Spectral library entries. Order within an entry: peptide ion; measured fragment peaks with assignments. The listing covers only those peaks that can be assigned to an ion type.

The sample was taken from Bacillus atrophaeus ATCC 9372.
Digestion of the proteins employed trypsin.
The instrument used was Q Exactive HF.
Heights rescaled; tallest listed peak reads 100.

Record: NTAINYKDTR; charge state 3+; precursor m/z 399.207
[84.08, 13%] [Imm-K-NH3]
[86.10, 51%] [Imm-L/I]
[87.06, 29%] [a1]
[88.04, 11%] [Imm-D]
[136.08, 13%] [Imm-Y]
[158.09, 5%] [y1-NH3]
[175.12, 9%] [y1]
[188.10, 10%] [a2]
[199.07, 7%] [b2-NH3]
[216.10, 6%] [b2]
[228.13, 7%] [IN internal]
[276.17, 100%] [y2]
[299.17, 7%] [AIN internal]
[341.68, 11%] [y5^2+]
[373.19, 6%] [y3-H2O]
[390.19, 9%] [y6-NH3^2+]
[391.20, 29%] [y3]
[455.24, 30%] [y7^2+]
[490.76, 8%] [y8^2+]
[519.28, 9%] [y4]
[521.23, 8%] [NYKD internal]
[682.35, 16%] [y5]
[779.37, 9%] [y6-NH3]
[796.39, 25%] [y6]
Certainty: 99%

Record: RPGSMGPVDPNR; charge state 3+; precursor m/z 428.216
[104.05, 7%] [Imm-M]
[112.09, 1%] [Imm-R-NH3]
[127.09, 4%] [PG-CO internal]
[155.08, 8%] [PG internal]
[157.11, 2%] [y1-H2O]
[169.13, 12%] [PV-CO internal]
[175.12, 14%] [y1]
[184.11, 2%] [PN-CO internal]
[193.61, 8%] [y3^2+]
[197.13, 3%] [PV internal]
[212.10, 4%] [PN internal]
[251.13, 2%] [y4^2+]
[254.16, 2%] [b2]
[272.13, 2%] [y2-NH3]
[289.16, 3%] [y2]
[293.64, 7%] [b6^2+]
[312.16, 5%] [PVD internal]
[333.16, 2%] [b7-H2O^2+]
[342.17, 10%] [b7^2+]
[349.19, 9%] [y6^2+]
[368.20, 4%] [y3-H2O]
[369.18, 6%] [y3-NH3]
[370.22, 2%] [a4]
[380.20, 3%] [b4-H2O]
[386.21, 100%] [y3]
[398.22, 11%] [b4]
[484.21, 3%] [y4-NH3]
[501.24, 32%] [y4]
[529.25, 9%] [b5]
[558.28, 14%] [a6]
[568.27, 2%] [b6-H2O]
[586.28, 82%] [b6]
[600.31, 14%] [y5]
[697.36, 7%] [y6]
[754.38, 7%] [y7]
[782.40, 2%] [b8]
[897.41, 3%] [b9]
Certainty: 99%

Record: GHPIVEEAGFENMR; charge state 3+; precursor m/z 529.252
[110.07, 11%] [Imm-H]
[120.08, 85%] [Imm-F]
[158.09, 7%] [y1-NH3]
[175.12, 30%] [y1]
[183.15, 16%] [PI-CO internal]
[195.09, 28%] [b2]
[211.14, 14%] [PI internal]
[229.12, 6%] [VE internal]
[277.12, 6%] [FE internal]
[289.13, 7%] [y2-NH3]
[292.14, 7%] [b3]
[306.16, 11%] [y2]
[310.21, 11%] [PIV internal]
[348.66, 9%] [y5^2+]
[377.23, 10%] [a4]
[405.22, 21%] [b4]
[420.20, 50%] [y3]
[439.26, 10%] [PIVE internal]
[504.29, 34%] [b5]
[531.23, 10%] [y4-H2O]
[532.22, 8%] [y4-NH3]
[549.24, 75%] [y4]
[568.30, 10%] [PIVEE internal]
[633.33, 30%] [b6]
[696.31, 41%] [y5]
[753.33, 100%] [y6]
[762.37, 32%] [b7]
[824.37, 29%] [y7]
[890.42, 15%] [b9]
Certainty: 99%